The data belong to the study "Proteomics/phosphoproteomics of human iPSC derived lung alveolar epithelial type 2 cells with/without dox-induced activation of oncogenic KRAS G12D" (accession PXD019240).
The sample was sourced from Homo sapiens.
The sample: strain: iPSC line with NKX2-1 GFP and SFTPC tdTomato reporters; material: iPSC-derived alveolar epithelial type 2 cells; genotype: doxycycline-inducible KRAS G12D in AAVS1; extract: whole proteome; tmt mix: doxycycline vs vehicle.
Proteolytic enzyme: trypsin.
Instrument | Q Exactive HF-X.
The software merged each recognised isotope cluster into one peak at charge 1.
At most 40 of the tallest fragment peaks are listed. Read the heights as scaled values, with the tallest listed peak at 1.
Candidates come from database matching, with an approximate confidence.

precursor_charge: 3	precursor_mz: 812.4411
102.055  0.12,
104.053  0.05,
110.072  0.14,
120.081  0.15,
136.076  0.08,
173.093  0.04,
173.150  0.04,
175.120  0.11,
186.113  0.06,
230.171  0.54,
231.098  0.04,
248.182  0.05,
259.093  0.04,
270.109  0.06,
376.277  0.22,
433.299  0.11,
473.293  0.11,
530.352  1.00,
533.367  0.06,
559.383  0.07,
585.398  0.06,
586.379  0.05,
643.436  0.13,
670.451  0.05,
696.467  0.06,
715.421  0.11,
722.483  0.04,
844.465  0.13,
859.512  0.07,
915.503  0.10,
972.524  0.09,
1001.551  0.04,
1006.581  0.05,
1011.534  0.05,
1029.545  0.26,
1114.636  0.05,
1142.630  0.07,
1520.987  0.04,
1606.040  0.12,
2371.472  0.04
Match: K[TMT6plex]DLEEAGGLGTEFSELPGK[TMT6plex]
Reliability: 0.95
Modified residues: a TMT 6/10/11-plex tag on K1 and a TMT 6/10/11-plex tag on K19; Elemental formula: C102[13C]8H177N23[15N]2O36; Calculated monoisotopic mass: 2434.2997 Da; Error: +0.7 ppm; Explained intensity: 75%; Bond coverage: 14 of 18; Protein match: Nestin (NES, P48681); Taxon: Homo sapiens
Annotated peaks: y3+ (530.352) | whole tag (230.171) | b8+ (1029.545) | y1+ (376.277) | immonium F (120.081) | b5+ (844.465) | y4+ (643.436) | immonium E (102.055) | y2+ (433.299) | b2+ (473.293) | b4+ (715.421) | b6+ (915.503) | b7+ (972.524) | b9+ (1142.630) | y6+ (859.512) | y7+ (1006.581) | b3+ (586.379) | b8-H2O+ (1011.534) | a9+ (1114.636) | int(TE) (231.098) | a8+ (1001.551) | int(EE) (259.093)